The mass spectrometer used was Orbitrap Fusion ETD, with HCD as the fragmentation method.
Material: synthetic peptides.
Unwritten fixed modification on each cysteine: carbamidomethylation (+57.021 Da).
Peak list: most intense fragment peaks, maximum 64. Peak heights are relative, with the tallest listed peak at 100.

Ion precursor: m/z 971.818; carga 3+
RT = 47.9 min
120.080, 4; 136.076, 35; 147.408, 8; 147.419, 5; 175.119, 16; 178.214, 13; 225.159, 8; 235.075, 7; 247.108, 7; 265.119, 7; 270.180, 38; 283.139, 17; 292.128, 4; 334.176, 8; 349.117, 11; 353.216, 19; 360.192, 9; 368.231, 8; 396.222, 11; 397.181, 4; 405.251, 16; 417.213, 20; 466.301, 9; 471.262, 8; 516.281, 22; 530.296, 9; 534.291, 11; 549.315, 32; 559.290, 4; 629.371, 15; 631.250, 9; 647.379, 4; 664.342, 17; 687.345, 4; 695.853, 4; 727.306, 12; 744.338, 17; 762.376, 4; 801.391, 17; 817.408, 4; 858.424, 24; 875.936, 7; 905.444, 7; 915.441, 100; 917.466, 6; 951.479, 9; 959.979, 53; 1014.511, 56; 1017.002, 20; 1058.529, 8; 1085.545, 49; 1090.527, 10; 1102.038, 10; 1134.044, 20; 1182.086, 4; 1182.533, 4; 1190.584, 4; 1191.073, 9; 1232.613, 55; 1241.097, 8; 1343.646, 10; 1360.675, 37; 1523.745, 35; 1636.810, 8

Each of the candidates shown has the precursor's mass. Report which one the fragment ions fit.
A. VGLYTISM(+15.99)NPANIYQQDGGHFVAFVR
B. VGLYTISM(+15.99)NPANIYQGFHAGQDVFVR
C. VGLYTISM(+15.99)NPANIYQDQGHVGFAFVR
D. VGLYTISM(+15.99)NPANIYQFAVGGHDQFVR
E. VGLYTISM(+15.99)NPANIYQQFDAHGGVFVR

D fits best.

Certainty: secure
Annotation: 175.119 is y1 | 549.315 is y4 | 664.342 is y5 | 801.391 is y6 | 858.424 is y7 | 915.441 is y8 | 1014.511 is y9 | 1085.545 is y10 | 1232.613 is y11 | 1360.675 is y12 | 1523.745 is y13 | 762.376 is y13^2 | 1636.810 is y14 | 875.936 is y15^2 | 959.979 is y17^2 | 1017.002 is y18^2 | 1090.527 is y19^2 | 1134.044 is y20^2 | 1190.584 is y21^2 | 1241.097 is y22^2 | 270.180 is b3 | 534.291 is b5 | 647.379 is b6 | 1343.646 is y12-17 | 951.479 is y17-17^2 | 1058.529 is y19-64^2 | 1102.038 is y20-64^2 | 1182.086 is y21-17^2 | 516.281 is b5-18 | 629.371 is b6-18 | 235.075 is int(SM(+15.99)) | 247.108 is int(YT-18) | 265.119 is int(YT) | 283.139 is int(NPA) | 292.128 is int(YQ) | 334.176 is int(GLY) | 349.117 is int(SM(+15.99)N) | 396.222 is int(PANI) | 397.181 is int(NPAN) | 559.290 is int(PANIY) | 687.345 is int(PANIYQ) | 120.080 is imm F | 136.076 is imm Y | 1191.073 is y21^2 iso1